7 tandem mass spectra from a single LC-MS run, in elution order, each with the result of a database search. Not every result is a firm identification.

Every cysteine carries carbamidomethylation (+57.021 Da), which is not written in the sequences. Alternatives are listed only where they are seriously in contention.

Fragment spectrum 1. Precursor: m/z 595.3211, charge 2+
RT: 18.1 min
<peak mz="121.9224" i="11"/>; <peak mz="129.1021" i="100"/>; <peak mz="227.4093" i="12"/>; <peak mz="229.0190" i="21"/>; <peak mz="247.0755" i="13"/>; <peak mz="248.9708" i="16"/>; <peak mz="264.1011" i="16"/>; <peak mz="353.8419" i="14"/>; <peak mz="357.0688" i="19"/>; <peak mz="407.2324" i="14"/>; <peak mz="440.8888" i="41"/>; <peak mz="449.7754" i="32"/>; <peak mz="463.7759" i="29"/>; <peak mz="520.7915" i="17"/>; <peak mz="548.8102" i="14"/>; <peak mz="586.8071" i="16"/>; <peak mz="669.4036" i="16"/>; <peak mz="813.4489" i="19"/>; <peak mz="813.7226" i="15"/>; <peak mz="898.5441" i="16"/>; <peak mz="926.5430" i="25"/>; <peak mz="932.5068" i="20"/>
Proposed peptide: KEKGGKNAINM
How sure: highly likely
Monoisotopic mass: 1188.6285 Da
Backbone bonds with an ion: 4 of 10
Interpreted peaks:
| m/z | ion |
|---|---|
| 264.10 | y2 +NM |
| 932.51 | y9 |
| 813.45 | b8 |
| 407.23 | b8(2+) |
| 926.54 | b9 +I |
| 463.78 | b9(2+) |
| 520.79 | b10(2+) +N |
| 247.08 | y2-NH3 |
| 898.54 | a9 |
| 586.81 | prec-NH3(2+) |

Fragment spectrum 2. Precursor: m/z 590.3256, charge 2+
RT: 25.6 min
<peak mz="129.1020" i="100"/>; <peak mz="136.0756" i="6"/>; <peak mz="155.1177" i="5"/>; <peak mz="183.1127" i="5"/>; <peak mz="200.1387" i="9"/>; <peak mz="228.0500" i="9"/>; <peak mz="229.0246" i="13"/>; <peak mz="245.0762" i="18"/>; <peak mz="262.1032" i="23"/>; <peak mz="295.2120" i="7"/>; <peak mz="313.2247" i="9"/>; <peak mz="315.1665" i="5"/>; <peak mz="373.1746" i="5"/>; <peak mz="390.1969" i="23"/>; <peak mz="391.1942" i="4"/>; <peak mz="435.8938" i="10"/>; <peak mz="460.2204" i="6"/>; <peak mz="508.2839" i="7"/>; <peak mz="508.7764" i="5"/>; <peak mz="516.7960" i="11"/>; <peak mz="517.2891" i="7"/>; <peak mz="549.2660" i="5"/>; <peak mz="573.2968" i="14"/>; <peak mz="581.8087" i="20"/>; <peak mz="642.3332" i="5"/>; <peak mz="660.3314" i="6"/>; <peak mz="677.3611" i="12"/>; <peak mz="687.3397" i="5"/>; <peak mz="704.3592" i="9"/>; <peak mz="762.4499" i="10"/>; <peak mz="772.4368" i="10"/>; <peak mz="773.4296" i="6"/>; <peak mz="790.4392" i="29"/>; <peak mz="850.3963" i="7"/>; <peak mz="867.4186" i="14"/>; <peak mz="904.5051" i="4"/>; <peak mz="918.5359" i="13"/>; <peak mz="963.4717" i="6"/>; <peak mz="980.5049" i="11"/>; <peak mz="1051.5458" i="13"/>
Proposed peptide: KALYNSIKNE
How sure: highly likely
Monoisotopic mass: 1178.6295 Da
Backbone bonds with an ion: 8 of 9
Interpreted peaks:
| m/z | ion |
|---|---|
| 262.10 | y2 +NE |
| 390.20 | y3 +K |
| 704.36 | y6 +NSI |
| 867.42 | y7 +Y |
| 980.50 | y8 +L |
| 1051.55 | y9 +A |
| 200.14 | b2 +KA |
| 313.22 | b3 +L |
| 677.36 | b6 +YNS |
| 790.44 | b7 +I |
| 918.54 | b8 +K |
| 516.80 | b9(2+) +N |
| 245.08 | y2-NH3 |
| 373.17 | y3-NH3 |
| 687.34 | y6-NH3 |
| 850.40 | y7-NH3 |
| 963.47 | y8-NH3 |
| 183.11 | b2-NH3 |
| 295.21 | b3-H2O |
| 573.30 | b5-NH3 |
| 660.33 | b6-NH3 |
| 772.44 | b7-H2O |
| 773.43 | b7-NH3 |
| 508.28 | b9-NH3(2+) |
| 762.45 | a7 |
| 581.81 | prec-NH3(2+) |
| 315.17 | int NSI |
| 391.19 | int LYN |
| 136.08 | imm. Y |

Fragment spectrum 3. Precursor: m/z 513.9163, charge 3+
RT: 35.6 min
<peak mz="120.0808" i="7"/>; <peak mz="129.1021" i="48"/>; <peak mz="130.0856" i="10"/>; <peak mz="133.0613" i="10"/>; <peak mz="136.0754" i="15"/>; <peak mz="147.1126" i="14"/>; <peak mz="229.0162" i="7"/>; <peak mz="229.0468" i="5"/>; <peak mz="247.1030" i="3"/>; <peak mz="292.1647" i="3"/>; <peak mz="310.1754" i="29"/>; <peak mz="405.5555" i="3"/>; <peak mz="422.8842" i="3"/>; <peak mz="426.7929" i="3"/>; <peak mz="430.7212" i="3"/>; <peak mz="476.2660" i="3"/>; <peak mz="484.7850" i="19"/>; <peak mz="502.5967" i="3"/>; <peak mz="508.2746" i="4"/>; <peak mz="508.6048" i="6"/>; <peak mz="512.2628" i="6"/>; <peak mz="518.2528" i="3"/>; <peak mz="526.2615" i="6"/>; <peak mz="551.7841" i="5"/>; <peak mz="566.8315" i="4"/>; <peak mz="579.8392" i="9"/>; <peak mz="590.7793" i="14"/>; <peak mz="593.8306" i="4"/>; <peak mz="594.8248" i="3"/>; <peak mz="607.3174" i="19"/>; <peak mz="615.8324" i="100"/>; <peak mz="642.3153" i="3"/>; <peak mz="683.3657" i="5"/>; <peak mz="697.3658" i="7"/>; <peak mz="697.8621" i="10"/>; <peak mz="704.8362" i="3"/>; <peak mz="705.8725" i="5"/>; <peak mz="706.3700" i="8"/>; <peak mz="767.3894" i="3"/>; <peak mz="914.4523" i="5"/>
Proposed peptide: KVCEIHFHEINN
How sure: highly likely
Monoisotopic mass: 1538.7300 Da
Backbone bonds with an ion: 7 of 11
Interpreted peaks:
| m/z | ion |
|---|---|
| 133.06 | y1 +N |
| 247.10 | y2 +N |
| 512.26 | y8(2+) |
| 767.39 | b6 |
| 914.45 | b7 +F |
| 526.26 | b8(2+) +H |
| 590.78 | b9(2+) +E |
| 120.08 | imm. F |

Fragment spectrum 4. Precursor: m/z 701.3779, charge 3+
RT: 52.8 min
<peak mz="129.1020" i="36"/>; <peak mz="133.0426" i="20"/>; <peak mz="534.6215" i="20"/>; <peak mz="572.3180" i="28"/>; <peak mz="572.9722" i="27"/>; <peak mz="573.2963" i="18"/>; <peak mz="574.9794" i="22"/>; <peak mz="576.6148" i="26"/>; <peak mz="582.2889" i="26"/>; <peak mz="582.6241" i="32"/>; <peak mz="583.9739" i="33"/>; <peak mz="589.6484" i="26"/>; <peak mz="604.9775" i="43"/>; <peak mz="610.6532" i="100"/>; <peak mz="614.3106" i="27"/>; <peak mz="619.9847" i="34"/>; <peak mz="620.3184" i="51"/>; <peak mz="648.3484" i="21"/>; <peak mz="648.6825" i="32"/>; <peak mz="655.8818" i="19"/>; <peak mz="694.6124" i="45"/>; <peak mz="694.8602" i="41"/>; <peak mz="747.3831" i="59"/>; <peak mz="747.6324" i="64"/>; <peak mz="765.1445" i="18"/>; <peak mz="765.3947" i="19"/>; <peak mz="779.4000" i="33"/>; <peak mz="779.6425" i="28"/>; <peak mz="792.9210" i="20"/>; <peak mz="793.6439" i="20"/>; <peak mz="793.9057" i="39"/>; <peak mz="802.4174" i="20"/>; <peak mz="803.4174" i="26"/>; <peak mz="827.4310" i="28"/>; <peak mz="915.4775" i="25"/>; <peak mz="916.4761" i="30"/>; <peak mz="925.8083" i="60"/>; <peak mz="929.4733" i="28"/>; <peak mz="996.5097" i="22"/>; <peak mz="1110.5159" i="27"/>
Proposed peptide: KRIERAVEEKACNCLLL
How sure: about even
Interpreted peaks:
| m/z | ion |
|---|---|
| 655.88 | b11(2+) |
| 792.92 | b13(2+) +CN |
| 929.47 | b15(2+) +CL |
| 779.40 | y13-H2O(2+) |
| 133.04 | imm. C(cam) |

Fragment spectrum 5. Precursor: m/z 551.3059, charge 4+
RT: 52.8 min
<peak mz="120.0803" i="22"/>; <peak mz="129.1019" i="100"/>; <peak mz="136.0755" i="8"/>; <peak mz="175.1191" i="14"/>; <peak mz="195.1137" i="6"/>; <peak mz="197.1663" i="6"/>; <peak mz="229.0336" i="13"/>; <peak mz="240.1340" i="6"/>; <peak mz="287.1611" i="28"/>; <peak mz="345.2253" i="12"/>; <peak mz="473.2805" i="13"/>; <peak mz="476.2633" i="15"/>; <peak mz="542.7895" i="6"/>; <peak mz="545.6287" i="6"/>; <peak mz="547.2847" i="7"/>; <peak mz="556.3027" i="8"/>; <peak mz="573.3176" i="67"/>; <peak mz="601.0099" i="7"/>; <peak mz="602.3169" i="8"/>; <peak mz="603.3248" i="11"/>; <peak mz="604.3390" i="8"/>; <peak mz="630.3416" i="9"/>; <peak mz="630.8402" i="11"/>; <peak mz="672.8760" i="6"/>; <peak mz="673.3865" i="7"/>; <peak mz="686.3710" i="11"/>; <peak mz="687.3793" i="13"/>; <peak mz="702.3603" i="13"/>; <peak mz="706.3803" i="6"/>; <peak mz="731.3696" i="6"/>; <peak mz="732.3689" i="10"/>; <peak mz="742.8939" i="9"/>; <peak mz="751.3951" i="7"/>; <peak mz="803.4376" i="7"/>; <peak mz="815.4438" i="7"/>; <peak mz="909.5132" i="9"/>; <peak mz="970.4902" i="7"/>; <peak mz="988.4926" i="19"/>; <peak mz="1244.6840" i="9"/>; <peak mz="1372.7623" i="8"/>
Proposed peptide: KQEALVARYEALKEPMVAR
How sure: highly likely
Monoisotopic mass: 2201.1991 Da
Backbone bonds with an ion: 7 of 18
Interpreted peaks:
| m/z | ion |
|---|---|
| 175.12 | y1 +R |
| 345.23 | y3 +VA |
| 476.26 | y4 +M |
| 573.32 | y5 +P |
| 287.16 | y5(2+) |
| 702.36 | y6 +E |
| 630.34 | b11(2+) |
| 1372.76 | b12 +L |
| 815.44 | b14(2+) +KE |
| 240.13 | b2-NH3 |
| 120.08 | b2-H2O(2+) |
| 136.08 | imm. Y |
| 630.84 | b11(2+) iso1 |

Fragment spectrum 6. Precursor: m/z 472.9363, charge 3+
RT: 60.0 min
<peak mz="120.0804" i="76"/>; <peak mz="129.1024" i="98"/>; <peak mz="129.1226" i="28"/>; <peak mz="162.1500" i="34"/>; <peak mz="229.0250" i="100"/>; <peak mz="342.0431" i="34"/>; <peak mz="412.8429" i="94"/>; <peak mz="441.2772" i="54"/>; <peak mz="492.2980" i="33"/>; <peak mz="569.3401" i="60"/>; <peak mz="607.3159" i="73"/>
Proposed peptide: KQIAQLQDFVRA
How sure: highly likely
Monoisotopic mass: 1415.7885 Da
Backbone bonds with an ion: 4 of 11
Interpreted peaks:
| m/z | ion |
|---|---|
| 492.30 | y4 |
| 607.32 | y5 +D |
| 441.28 | b4 |
| 569.34 | b5 +Q |
| 120.08 | b2-H2O(2+) |

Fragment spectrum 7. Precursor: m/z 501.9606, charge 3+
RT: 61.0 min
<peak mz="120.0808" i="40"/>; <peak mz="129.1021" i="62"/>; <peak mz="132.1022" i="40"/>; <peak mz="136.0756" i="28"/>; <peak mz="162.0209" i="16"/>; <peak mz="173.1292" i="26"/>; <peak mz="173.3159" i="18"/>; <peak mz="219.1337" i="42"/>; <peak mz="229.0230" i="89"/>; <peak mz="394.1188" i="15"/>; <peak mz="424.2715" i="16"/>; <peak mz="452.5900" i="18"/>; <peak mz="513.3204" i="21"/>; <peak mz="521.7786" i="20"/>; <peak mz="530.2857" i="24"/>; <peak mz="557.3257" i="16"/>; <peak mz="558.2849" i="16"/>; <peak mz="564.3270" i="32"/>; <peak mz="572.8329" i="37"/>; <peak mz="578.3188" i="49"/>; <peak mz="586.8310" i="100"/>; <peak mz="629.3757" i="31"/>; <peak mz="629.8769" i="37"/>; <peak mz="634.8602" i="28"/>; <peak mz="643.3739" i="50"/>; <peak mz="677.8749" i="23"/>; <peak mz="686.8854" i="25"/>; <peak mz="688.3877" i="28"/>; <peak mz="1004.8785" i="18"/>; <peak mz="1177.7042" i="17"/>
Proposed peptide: KDVSRMRSVLISL
How sure: highly likely
Monoisotopic mass: 1502.8603 Da
Backbone bonds with an ion: 5 of 12
Interpreted peaks:
| m/z | ion |
|---|---|
| 132.10 | y1 +L |
| 219.13 | y2 +S |
| 688.39 | y12(2+) |
| 530.29 | b9(2+) |
| 586.83 | b10(2+) +L |
| 643.37 | b11(2+) +I |
| 686.89 | b12(2+) +S |
| 572.83 | y10-NH3(2+) |
| 521.78 | b9-NH3(2+) |
| 578.32 | b10-NH3(2+) |
| 634.86 | b11-NH3(2+) |

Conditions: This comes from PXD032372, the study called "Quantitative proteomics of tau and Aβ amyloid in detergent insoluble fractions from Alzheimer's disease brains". This sample is of Homo sapiens origin. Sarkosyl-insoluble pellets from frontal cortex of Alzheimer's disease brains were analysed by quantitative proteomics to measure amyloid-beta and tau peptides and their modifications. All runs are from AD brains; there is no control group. Sample details: material: frontal cortex; clinical group: Alzheimer's disease. Digested with Lys-N. Spectra were recorded on Orbitrap Eclipse using HCD fragmentation.